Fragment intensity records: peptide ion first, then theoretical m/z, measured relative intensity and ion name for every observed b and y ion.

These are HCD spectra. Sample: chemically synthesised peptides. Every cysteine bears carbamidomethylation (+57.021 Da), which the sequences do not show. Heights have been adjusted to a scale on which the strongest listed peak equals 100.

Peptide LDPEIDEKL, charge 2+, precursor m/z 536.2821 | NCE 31
	132.102 | 6% y1
	229.118 | 23% b2
	260.197 | 8% y2
	389.239 | 16% y3
	422.227 | 100% y7++
	455.214 | 24% b4
	504.266 | 8% y4
	617.350 | 21% y5
	746.393 | 16% y6
	843.446 | 45% y7
	958.473 | 4% y8

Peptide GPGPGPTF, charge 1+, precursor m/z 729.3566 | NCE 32
	155.081 | 17% b2
	212.103 | 16% b3
	267.134 | 7% y2
	309.156 | 19% b4
	364.187 | 47% y3
	366.177 | 35% b5
	421.208 | 13% y4
	463.230 | 4% b6
	518.261 | 100% y5
	564.278 | 11% b7
	575.282 | 32% y6
	672.335 | 22% y7

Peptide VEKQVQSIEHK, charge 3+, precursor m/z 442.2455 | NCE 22
	147.113 | 4% y1
	229.118 | 14% b2
	263.653 | 2% y4++
	284.172 | 5% y2
	292.674 | 2% b5++
	307.169 | 4% y5++
	356.703 | 10% b6++
	371.198 | 4% y6++
	400.219 | 2% b7++
	413.214 | 4% y3
	420.732 | 1% y7++
	484.762 | 3% y8++
	485.272 | 5% b4
	521.282 | 2% b9++
	526.298 | 5% y4
	548.809 | 60% y9++
	584.340 | 4% b5
	589.812 | 3% b10++
	613.330 | 100% y5
	712.399 | 2% b6
	741.389 | 5% y6
	799.431 | 1% b7
	840.457 | 2% y7
	968.516 | 2% y8

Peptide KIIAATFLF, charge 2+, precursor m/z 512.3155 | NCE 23
	166.086 | 100% y1
	242.186 | 1% b2
	279.170 | 32% y2
	355.270 | 8% b3
	373.234 | 9% b7++
	426.239 | 4% y3
	426.307 | 5% b4
	429.776 | 16% b8++
	497.345 | 15% b5
	527.286 | 7% y4
	598.392 | 12% b6
	669.361 | 3% y6
	745.461 | 80% b7
	858.545 | 69% b8

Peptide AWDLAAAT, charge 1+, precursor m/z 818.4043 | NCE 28
	120.066 | 2% y1
	191.103 | 2% y2
	258.124 | 19% b2
	333.177 | 2% y4
	373.151 | 100% b3
	446.261 | 3% y5
	486.235 | 33% b4
	557.272 | 58% b5
	628.309 | 62% b6
	699.346 | 36% b7